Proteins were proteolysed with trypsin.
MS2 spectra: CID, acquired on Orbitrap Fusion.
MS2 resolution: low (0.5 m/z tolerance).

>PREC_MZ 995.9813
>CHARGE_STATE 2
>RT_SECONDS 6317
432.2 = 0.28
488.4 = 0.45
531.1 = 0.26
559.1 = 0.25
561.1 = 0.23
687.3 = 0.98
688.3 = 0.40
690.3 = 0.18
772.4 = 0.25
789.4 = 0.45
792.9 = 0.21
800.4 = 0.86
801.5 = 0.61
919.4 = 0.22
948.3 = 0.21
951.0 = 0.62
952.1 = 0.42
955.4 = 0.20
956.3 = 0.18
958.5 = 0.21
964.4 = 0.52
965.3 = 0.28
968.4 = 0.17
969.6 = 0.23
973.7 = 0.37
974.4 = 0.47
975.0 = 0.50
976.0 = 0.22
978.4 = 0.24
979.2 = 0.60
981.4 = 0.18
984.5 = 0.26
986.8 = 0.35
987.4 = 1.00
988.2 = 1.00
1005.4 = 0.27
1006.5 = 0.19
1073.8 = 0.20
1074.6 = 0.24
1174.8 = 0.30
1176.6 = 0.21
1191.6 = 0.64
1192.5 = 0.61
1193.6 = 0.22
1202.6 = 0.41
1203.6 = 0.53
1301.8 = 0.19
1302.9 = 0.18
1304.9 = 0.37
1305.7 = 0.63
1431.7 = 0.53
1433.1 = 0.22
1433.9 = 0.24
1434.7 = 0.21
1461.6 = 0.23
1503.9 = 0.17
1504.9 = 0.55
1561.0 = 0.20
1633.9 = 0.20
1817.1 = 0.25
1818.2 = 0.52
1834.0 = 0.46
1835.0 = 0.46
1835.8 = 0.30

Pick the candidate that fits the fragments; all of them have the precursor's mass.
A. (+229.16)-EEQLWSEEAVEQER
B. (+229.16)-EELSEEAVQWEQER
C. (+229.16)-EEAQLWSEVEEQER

(+229.16)-EEAQLWSEVEEQER (C). Matched b and y ions per candidate: 6 for A, 8 for B and 18 for C.

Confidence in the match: 99%
Fragment annotation:
y3: 432.2
b2: 488.4
b4: 687.3
b4 13C: 688.3
y5: 690.3
y6-17 or a5: 772.4
y6: 789.4
b5: 800.4
a6: 958.5
b6-18: 968.4
b6-17: 969.6
prec-18^2: 986.8
y8: 1005.4
y8 13C: 1006.5
y9: 1191.6
b8: 1202.6
b9: 1301.8
b9 13C: 1302.9
y12: 1503.9